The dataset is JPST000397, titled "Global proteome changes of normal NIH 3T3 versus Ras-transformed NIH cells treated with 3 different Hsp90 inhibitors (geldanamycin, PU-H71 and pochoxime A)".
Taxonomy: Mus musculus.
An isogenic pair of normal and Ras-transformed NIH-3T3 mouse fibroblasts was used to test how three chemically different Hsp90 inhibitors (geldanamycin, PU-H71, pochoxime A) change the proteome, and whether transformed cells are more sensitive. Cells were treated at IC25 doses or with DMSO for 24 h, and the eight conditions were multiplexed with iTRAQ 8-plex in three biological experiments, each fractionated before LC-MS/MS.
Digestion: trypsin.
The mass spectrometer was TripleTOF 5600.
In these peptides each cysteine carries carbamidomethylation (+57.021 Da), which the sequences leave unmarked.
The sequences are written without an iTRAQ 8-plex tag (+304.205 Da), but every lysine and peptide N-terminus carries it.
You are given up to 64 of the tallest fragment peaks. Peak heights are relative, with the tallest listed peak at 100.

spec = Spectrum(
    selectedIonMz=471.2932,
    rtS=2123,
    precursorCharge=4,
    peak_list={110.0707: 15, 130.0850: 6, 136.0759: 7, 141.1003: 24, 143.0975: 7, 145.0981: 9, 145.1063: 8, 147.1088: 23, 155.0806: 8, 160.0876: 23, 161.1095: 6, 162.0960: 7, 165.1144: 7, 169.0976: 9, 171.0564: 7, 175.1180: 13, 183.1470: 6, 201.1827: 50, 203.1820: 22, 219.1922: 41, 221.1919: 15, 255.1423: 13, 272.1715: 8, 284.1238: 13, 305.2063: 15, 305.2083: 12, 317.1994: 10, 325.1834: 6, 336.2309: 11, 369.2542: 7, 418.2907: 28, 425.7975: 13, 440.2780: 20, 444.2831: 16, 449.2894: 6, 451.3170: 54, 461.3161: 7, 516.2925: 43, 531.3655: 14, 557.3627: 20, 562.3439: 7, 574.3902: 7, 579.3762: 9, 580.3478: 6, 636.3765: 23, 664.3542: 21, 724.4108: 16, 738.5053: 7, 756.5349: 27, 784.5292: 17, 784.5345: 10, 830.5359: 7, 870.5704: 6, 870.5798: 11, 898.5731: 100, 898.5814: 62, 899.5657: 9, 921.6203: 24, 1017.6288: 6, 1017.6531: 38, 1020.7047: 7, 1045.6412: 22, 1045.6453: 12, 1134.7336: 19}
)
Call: RLPLNFLSGEK (90%)
Mods: only the fixed ones
Mass error: +7.4 ppm
Share of listed intensity explained: 25%
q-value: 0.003
Source protein: N-alpha-acetyltransferase 15, NatA auxiliary subunit (Naa15, Q80UM3)
Residues whose order the peaks leave open: S8-E10
Interpreted peaks: 336.2309: b3++, 451.3170: y1, 461.3161: b1, 557.3627: b2-NH3, 562.3439: y2-H2O, 574.3902: b2, 724.4108: y4, 756.5349: a4, 784.5345: b4, 870.5798: a5, 898.5814: b5, 1017.6531: a6, 1045.6453: b6